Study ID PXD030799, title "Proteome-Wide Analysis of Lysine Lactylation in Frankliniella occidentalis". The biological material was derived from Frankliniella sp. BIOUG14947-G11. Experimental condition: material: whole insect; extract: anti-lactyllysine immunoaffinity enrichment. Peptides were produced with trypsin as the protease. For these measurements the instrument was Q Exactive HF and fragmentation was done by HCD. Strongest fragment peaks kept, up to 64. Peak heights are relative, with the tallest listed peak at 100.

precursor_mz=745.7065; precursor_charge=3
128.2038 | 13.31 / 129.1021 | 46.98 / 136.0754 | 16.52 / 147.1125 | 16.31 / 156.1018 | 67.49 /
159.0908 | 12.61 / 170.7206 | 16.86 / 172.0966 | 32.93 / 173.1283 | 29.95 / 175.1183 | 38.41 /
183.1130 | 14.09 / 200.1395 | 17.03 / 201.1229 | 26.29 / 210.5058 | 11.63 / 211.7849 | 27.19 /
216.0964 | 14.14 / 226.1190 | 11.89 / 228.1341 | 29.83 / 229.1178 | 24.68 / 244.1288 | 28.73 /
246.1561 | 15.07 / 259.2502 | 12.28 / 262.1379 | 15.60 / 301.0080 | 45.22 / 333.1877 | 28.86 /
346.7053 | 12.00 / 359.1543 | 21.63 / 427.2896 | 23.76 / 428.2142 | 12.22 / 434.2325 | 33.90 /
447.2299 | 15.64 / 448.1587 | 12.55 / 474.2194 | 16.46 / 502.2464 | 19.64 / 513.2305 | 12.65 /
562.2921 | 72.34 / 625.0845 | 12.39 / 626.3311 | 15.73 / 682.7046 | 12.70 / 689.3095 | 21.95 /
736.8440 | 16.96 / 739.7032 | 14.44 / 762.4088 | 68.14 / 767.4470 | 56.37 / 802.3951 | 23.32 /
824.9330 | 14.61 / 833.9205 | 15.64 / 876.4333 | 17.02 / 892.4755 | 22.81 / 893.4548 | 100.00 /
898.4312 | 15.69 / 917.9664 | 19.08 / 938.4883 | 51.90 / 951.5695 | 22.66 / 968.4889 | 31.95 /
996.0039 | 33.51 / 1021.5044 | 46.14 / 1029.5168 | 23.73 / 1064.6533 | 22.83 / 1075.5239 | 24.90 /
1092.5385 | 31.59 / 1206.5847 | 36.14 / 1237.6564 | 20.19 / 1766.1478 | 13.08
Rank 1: LDSSASQININAQMK[Lactyl]QTSAR - 0.75
Fragment annotation:
m/z 175.1183: y1 +R
m/z 246.1561: y2 +A
m/z 333.1877: y3 +S
m/z 434.2325: y4 +T
m/z 562.2921: y5 +Q
m/z 762.4088: y6 +K[Lactyl]
m/z 893.4548: y7 +M
m/z 447.2299: y7(2+)
m/z 1021.5044: y8 +Q
m/z 1092.5385: y9 +A
m/z 1206.5847: y10 +N
m/z 229.1178: b2 +LD
m/z 474.2194: b5 +SSA
m/z 689.3095: b7 +SQ
m/z 802.3951: b8 +I
m/z 1029.5168: b10 +NI
m/z 876.4333: y7-NH3
m/z 502.2464: y8-H2O(2+)
m/z 1075.5239: y9-NH3
m/z 898.4312: b9-H2O
m/z 201.1229: a2
m/z 739.7032: precursor-H2O(3+)
m/z 200.1395: int IN-CO
m/z 216.0964: int SQ
m/z 228.1341: int IN